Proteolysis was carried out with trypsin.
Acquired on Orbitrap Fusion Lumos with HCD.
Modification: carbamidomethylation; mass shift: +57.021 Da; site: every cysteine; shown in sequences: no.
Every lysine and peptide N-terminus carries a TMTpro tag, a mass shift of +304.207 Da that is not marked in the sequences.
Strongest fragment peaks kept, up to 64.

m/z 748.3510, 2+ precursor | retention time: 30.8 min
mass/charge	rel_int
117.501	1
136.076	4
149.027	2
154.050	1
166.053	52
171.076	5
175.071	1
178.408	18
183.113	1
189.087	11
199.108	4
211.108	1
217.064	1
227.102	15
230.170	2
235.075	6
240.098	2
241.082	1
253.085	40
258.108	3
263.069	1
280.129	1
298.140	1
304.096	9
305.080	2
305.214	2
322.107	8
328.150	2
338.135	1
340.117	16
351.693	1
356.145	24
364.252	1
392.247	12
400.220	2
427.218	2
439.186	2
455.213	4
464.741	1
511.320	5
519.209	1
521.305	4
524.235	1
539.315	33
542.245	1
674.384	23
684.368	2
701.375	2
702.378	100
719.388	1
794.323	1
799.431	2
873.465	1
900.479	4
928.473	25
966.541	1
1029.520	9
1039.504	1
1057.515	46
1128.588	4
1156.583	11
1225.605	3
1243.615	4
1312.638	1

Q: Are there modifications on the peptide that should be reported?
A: Yes. What should be reported: oxidation on M10.

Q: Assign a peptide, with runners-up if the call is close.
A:
1. SFYPEEVSSM[+15.9949] [99%]

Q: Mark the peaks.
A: 136.076 immonium Y, 166.053 y1, 175.071 internal SS, 189.087 y2-64, 199.108 internal PE-28, 227.102 internal PE, 235.075 y2-18, 253.085 y2, 305.214 tag ion, 322.107 y3-18, 338.135 internal PEE-18, 340.117 y3, 356.145 internal PEE, 364.252 a1, 392.247 b1, 439.186 y4, 455.213 internal PEEV, 511.320 a2, 519.209 internal YPEE, 521.305 b2-18, 539.315 b2, 542.245 internal PEEVS, 674.384 a3, 684.368 b3-18, 702.378 b3, 794.323 y7, 799.431 b4, 900.479 a5, 928.473 b5, 1029.520 a6, 1039.504 b6-18, 1057.515 b6, 1128.588 a7, 1156.583 b7, 1225.605 b8-18, 1243.615 b8, 1312.638 b9-18

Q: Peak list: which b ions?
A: b1, b2, b3, b4, b5, b6, b7 and b8.

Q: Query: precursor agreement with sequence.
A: The calculated m/z equals 748.3509; accordingly, the error equals +0.1 ppm.

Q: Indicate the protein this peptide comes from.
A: Heat shock cognate 71 kDa protein (HSPA8, P11142), residues 113 to 122.